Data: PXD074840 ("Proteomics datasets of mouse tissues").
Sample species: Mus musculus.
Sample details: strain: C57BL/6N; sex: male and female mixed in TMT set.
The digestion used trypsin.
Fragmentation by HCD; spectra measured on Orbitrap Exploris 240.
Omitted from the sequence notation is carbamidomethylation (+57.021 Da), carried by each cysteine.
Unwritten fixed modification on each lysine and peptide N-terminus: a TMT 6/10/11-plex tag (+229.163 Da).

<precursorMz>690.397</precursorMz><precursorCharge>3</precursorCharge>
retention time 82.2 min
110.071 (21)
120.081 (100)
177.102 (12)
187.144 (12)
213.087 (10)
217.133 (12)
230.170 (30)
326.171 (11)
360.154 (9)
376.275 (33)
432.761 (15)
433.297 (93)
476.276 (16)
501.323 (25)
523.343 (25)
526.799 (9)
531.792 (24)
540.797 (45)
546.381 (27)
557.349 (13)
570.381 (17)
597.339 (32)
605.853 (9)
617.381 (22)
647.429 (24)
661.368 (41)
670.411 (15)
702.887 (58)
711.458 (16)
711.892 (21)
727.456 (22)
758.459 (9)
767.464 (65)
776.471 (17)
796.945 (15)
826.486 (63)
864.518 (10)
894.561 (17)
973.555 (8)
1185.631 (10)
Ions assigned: y1 +K (376.275) | y2 +F (523.343) | y3 +F (670.411) | y4 +P (767.464) | b3 +LAS (501.323) | b5 +PL (711.458) | b6 +D (826.486) | b7 +F (973.555) | b9-H2O (1185.631) | internal-PLD (326.171) | imm. F (120.081) | intact tag (230.170)
Call: LASPLDFETVPFFK [very high]
Formula: C95[13C]8H155N17[15N]2O25; Matched intensity: 39%; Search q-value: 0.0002; Protein's organism: Mus musculus; Order taken from the database: L1-S3, P4-L5, E8-V10